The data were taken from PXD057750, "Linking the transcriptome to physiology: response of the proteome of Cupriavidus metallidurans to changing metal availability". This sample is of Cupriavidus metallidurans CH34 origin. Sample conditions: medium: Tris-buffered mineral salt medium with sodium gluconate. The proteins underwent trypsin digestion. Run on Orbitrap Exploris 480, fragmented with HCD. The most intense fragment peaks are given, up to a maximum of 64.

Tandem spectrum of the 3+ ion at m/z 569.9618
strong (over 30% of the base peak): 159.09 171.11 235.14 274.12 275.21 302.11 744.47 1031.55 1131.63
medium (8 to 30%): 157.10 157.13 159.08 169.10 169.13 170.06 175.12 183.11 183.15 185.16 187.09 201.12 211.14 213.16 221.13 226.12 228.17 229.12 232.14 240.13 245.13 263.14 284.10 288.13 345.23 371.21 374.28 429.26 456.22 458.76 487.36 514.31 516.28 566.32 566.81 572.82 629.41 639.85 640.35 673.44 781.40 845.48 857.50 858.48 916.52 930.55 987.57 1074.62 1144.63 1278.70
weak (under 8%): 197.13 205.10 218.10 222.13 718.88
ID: DWYVIDATDK[Carbamidomethyl]VLGR
Confidence: 75%
Could also be: anything else - 25%
Measured neutral mass: 1706.864 Da
Assigned peaks: imm. W at 159.09, a(2) at 274.12, b(2) at 302.11, y(9) at 1031.55, y(10) at 1144.63, y(8) at 916.52, y(1) at 175.12, y(9)++ at 516.28, y(10)++ at 572.82, y(7) at 845.48, y(5) at 629.41, b(2)-H2O at 284.10, y(8)++ at 458.76, y(3) at 345.23, y(2) at 232.14